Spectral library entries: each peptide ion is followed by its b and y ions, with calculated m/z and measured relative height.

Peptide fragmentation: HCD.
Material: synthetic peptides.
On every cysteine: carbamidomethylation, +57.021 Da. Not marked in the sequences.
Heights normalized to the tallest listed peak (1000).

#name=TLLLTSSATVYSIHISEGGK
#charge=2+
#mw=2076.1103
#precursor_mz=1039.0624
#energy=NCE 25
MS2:
- mz:1090.553 int:1000 = y10
- mz:1290.669 int:780 = y12
- mz:328.223 int:740 = b3
- mz:1535.770 int:590 = y15
- mz:1636.818 int:560 = y16
- mz:727.373 int:550 = y7
- mz:477.230 int:520 = y5
- mz:927.489 int:460 = y9
- mz:931.997 int:460 = y18^2
- mz:1448.738 int:430 = y14
- mz:1361.706 int:390 = y13
- mz:875.455 int:380 = y17^2
- mz:215.139 int:370 = b2
- mz:1189.621 int:340 = y11
- mz:441.307 int:270 = b4
- mz:818.912 int:240 = y16^2
- mz:590.314 int:230 = y6
- mz:542.355 int:200 = b5
- mz:1600.895 int:180 = b15
- mz:261.156 int:160 = y3
- mz:840.457 int:150 = y8
- mz:888.504 int:150 = b9
- mz:1487.810 int:140 = b14
- mz:987.572 int:120 = b10
- mz:1749.902 int:110 = y17
- mz:390.198 int:70 = y4
- mz:787.456 int:70 = b8
- mz:768.389 int:60 = y15^2
- mz:629.387 int:50 = b6
- mz:716.419 int:50 = b7
- mz:724.873 int:40 = y14^2
- mz:988.539 int:40 = y19^2
- mz:1150.635 int:40 = b11
- mz:1816.969 int:40 = b17
- mz:147.113 int:30 = y1
END

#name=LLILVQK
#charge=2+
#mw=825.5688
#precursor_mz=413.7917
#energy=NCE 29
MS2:
- mz:600.408 int:1000 = y5
- mz:227.175 int:640 = b2
- mz:487.324 int:390 = y4
- mz:374.240 int:350 = y3
- mz:275.171 int:300 = y2
- mz:713.492 int:280 = y6
- mz:147.113 int:120 = y1
- mz:340.259 int:120 = b3
END

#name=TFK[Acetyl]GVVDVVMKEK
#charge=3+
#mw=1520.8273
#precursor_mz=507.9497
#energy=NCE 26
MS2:
- mz:637.363 int:1000 = y11^2
- mz:552.310 int:400 = y10^2
- mz:634.359 int:250 = y5
- mz:249.123 int:210 = b2
- mz:535.291 int:200 = y4
- mz:474.265 int:190 = y8^2
- mz:789.414 int:160 = b7
- mz:147.113 int:130 = y1
- mz:848.455 int:130 = y7
- mz:710.897 int:120 = y12^2
- mz:367.217 int:70 = y6^2
- mz:419.229 int:60 = b3
- mz:947.523 int:60 = y8
- mz:424.731 int:40 = y7^2
- mz:733.428 int:30 = y6
END

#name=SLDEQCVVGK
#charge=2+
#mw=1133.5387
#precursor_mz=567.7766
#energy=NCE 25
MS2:
- mz:934.430 int:1000 = y8
- mz:201.123 int:400 = b2
- mz:204.134 int:360 = y2
- mz:819.403 int:180 = y7
- mz:303.203 int:170 = y3
- mz:690.360 int:160 = y6
- mz:316.150 int:140 = b3
- mz:562.302 int:140 = y5
- mz:467.719 int:80 = y8^2
- mz:524.261 int:50 = y9^2
- mz:931.419 int:50 = b8
- mz:402.271 int:40 = y4
- mz:445.193 int:40 = b4
- mz:832.351 int:40 = b7
- mz:147.113 int:30 = y1
- mz:573.251 int:30 = b5
- mz:733.282 int:20 = b6
END

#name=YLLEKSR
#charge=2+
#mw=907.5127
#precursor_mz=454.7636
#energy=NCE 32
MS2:
- mz:632.373 int:1000 = y5
- mz:519.289 int:380 = y4
- mz:390.246 int:200 = y3
- mz:277.155 int:190 = b2
- mz:745.457 int:180 = y6
- mz:373.232 int:160 = y6^2
- mz:316.690 int:150 = y5^2
- mz:262.151 int:50 = y2
- mz:175.119 int:40 = y1
END

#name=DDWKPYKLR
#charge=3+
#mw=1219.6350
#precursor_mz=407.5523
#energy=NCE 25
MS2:
- mz:676.414 int:1000 = y5
- mz:495.798 int:930 = y7^2
- mz:402.758 int:580 = y6^2
- mz:338.711 int:460 = y5^2
- mz:553.311 int:370 = y8^2
- mz:231.061 int:320 = b2
- mz:288.203 int:260 = y2
- mz:416.298 int:200 = y3
- mz:579.361 int:100 = y4
- mz:175.119 int:80 = y1
- mz:208.653 int:30 = y3^2
- mz:290.184 int:20 = y4^2
- mz:417.140 int:20 = b3
- mz:642.288 int:20 = b5
- mz:804.509 int:20 = y6
- mz:805.352 int:10 = b6
END

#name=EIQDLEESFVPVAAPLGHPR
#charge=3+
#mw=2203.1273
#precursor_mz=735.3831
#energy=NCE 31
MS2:
- mz:1014.584 int:1000 = y10
- mz:676.389 int:540 = y6
- mz:818.463 int:320 = y8
- mz:507.796 int:290 = y10^2
- mz:747.426 int:200 = y7
- mz:338.698 int:140 = y6^2
- mz:243.134 int:110 = b2
- mz:486.219 int:110 = b4
- mz:917.532 int:80 = y9
- mz:466.252 int:70 = y4
- mz:272.172 int:60 = y2
- mz:728.346 int:50 = b6
- mz:599.304 int:40 = b5
- mz:944.421 int:40 = b8
- mz:371.193 int:30 = b3
- mz:557.330 int:30 = y11^2
- mz:579.336 int:30 = y5
- mz:857.389 int:30 = b7
- mz:1190.558 int:30 = b10
- mz:175.119 int:20 = y1
- mz:374.217 int:20 = y7^2
- mz:409.231 int:20 = y3
- mz:409.735 int:20 = y8^2
- mz:859.965 int:10 = y16^2
- mz:1260.721 int:10 = y12
- mz:1347.753 int:10 = y13
END

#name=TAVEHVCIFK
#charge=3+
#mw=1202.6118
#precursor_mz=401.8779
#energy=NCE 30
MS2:
- mz:402.215 int:1000 = y6^2
- mz:666.364 int:580 = y5
- mz:567.296 int:550 = y4
- mz:294.181 int:490 = y2
- mz:147.113 int:460 = y1
- mz:803.423 int:460 = y6
- mz:173.092 int:420 = b2
- mz:516.271 int:360 = y8^2
- mz:466.737 int:290 = y7^2
- mz:551.789 int:270 = y9^2
- mz:932.466 int:260 = y7
- mz:407.265 int:100 = y3
- mz:797.361 int:40 = b7
- mz:538.262 int:30 = b5
- mz:637.330 int:20 = b6
END

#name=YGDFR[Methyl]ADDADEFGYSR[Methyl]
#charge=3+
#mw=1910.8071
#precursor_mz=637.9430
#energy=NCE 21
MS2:
- mz:496.251 int:1000 = y4
- mz:635.255 int:810 = b11^2
- mz:643.320 int:680 = y5
- mz:570.733 int:440 = b10^2
- mz:708.789 int:320 = b12^2
- mz:322.164 int:210 = y5^2
- mz:874.879 int:210 = y15^2
- mz:1269.502 int:210 = b11
- mz:772.362 int:200 = y6
- mz:439.230 int:180 = y3
- mz:846.368 int:170 = y14^2
- mz:887.389 int:150 = y7
- mz:1140.459 int:100 = b10
- mz:477.701 int:90 = b8^2
- mz:513.220 int:90 = b9^2
- mz:737.299 int:90 = b13^2
- mz:1025.432 int:90 = b9
- mz:276.167 int:80 = y2
- mz:788.855 int:60 = y13^2
- mz:221.092 int:50 = b2
- mz:336.119 int:50 = b3
- mz:444.198 int:50 = y7^2
- mz:386.685 int:40 = y6^2
- mz:954.395 int:40 = b8
- mz:958.427 int:40 = y8
- mz:839.368 int:30 = b7
- mz:1073.453 int:30 = y9
- mz:189.135 int:20 = y1
- mz:420.188 int:20 = b7^2
- mz:479.717 int:20 = y8^2
- mz:653.304 int:20 = b5
- mz:818.831 int:20 = b14^2
END

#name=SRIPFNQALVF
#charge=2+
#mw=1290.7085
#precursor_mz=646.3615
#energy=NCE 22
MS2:
- mz:563.822 int:1000 = b10^2
- mz:514.288 int:960 = b9^2
- mz:1027.568 int:490 = b9
- mz:457.746 int:440 = b8^2
- mz:265.155 int:320 = y2
- mz:914.484 int:160 = b8
- mz:166.086 int:90 = y1
- mz:357.224 int:70 = b3
- mz:1126.637 int:70 = b10
- mz:422.227 int:40 = b7^2
- mz:843.447 int:40 = b7
- mz:935.499 int:30 = y8
- mz:244.140 int:20 = b2
- mz:378.239 int:20 = y3
- mz:601.346 int:20 = b5
- mz:715.389 int:20 = b6
- mz:1048.583 int:10 = y9
END

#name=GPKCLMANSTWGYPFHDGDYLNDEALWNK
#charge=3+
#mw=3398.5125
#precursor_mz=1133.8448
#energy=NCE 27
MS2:
- mz:967.439 int:1000 = y16^2
- mz:261.156 int:714 = y2
- mz:447.235 int:714 = y3
- mz:283.176 int:428 = b3
- mz:443.207 int:428 = b4
- mz:556.291 int:428 = b5
- mz:687.332 int:428 = b6
- mz:1321.583 int:428 = y22^2
- mz:1466.656 int:428 = b13
- mz:845.379 int:357 = y14^2
- mz:1265.616 int:357 = y10
- mz:1357.101 int:357 = y23^2
- mz:1477.150 int:357 = b26^2
- mz:1479.164 int:357 = y25^2
- mz:155.081 int:286 = b2
- mz:560.319 int:286 = y4
- mz:758.369 int:286 = b7
- mz:981.935 int:286 = b17^2
- mz:1437.664 int:286 = y12
- mz:1552.691 int:286 = y13
- mz:1559.179 int:286 = y26^2
- mz:631.356 int:214 = y5
- mz:760.399 int:214 = y6
- mz:989.469 int:214 = y8
- mz:1048.971 int:214 = y17^2
- mz:1060.491 int:214 = b10
- mz:1077.482 int:214 = y18^2
- mz:1420.608 int:214 = b25^2
- mz:872.412 int:143 = b8
- mz:875.426 int:143 = y7
- mz:924.421 int:143 = b16^2
- mz:959.444 int:143 = b9
- mz:1067.959 int:143 = b19^2
- mz:1102.553 int:143 = y9
- mz:1170.521 int:143 = y19^2
- mz:1221.045 int:143 = y20^2
- mz:1246.571 int:143 = b11
- mz:1264.561 int:143 = y21^2
- mz:1320.568 int:143 = b23^2
- mz:1933.871 int:143 = y16
- mz:147.113 int:71 = y1
- mz:1206.033 int:71 = b21^2
END